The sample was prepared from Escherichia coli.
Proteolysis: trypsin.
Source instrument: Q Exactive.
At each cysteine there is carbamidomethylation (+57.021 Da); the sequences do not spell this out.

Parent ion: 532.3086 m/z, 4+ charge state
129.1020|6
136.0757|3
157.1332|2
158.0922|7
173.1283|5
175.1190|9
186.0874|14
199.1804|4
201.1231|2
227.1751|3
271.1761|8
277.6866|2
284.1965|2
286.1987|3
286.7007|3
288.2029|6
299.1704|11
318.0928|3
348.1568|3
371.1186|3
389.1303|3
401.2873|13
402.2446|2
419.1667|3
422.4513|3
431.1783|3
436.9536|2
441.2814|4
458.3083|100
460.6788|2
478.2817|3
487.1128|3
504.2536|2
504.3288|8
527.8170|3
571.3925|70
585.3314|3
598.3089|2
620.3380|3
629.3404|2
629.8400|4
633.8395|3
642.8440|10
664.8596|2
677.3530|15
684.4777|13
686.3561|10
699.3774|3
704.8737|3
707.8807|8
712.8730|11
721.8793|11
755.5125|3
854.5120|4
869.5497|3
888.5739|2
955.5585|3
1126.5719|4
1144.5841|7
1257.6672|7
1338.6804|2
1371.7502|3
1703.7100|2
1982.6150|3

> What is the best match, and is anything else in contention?
NALKKGELTVDDSAIIGIIR
Conf.: near certain, 99%
Next best: none in contention

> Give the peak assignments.
158.0922: a2
173.1283: int TV-28
175.1190: y1
186.0874: b2
199.1804: int II-28
201.1231: int TV
227.1751: int II
271.1761: a3
277.6866: y5-17^2
284.1965: int IIG
286.1987: y5^2
288.2029: y2
299.1704: b3
318.0928: int DDS
389.1303: int DDSA
401.2873: y3
431.1783: int TVDD
441.2814: y4-17
458.3083: y4
478.2817: b9^2
527.8170: b10^2
571.3925: y5
585.3314: b11^2
633.8395: b12-18^2
642.8440: b12^2
677.3530: b13-18^2
684.4777: y6
686.3561: b13^2
712.8730: b14-18^2
721.8793: b14^2
755.5125: y7
854.5120: b8
955.5585: b9

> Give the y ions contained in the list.
y1, y2, y3, y4, y5, y6 and y7.